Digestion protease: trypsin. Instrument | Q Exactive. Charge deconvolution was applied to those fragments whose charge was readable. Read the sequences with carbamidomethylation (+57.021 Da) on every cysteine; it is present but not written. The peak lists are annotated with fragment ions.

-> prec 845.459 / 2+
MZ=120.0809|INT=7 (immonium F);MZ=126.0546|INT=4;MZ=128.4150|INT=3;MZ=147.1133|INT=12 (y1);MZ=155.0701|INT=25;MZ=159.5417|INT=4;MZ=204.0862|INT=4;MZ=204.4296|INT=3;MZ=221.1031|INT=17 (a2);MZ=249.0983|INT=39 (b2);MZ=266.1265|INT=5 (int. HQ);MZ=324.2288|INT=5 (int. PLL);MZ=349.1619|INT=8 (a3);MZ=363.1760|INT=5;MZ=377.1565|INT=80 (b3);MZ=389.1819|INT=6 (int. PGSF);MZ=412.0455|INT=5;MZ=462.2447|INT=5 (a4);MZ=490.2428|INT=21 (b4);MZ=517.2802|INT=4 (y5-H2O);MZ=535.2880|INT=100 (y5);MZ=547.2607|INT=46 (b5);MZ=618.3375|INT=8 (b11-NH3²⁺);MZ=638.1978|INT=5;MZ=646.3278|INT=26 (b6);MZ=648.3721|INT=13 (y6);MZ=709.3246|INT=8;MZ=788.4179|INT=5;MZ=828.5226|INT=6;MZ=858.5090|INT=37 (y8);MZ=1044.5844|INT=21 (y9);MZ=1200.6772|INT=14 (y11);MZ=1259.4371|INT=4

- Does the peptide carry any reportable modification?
  Yes. Reportable: cyclisation to pyroglutamate on the N-terminus.

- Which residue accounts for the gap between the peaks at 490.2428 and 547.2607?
  A residue mass of 57.0215, that of glycine (G), matches the observed gap of 57.0179.

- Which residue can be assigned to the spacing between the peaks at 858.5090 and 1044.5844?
  A gap of 186.0754 fits tryptophan (W), residue mass 186.0793.

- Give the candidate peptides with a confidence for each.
  #1 (-17.03)-QHQLGVWPLLPGSFK - very high

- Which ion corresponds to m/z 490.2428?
  Identity of m/z 490.2428: b4 - the first 4 residues (QHQL), charge 1+.

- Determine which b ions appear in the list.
  b2, b3, b4, b5 and b6.

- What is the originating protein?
  Coagulation factor V (F5, P12259), residues 1856 to 1870.

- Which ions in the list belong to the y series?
  y1, y5, y6, y8, y9 and y11.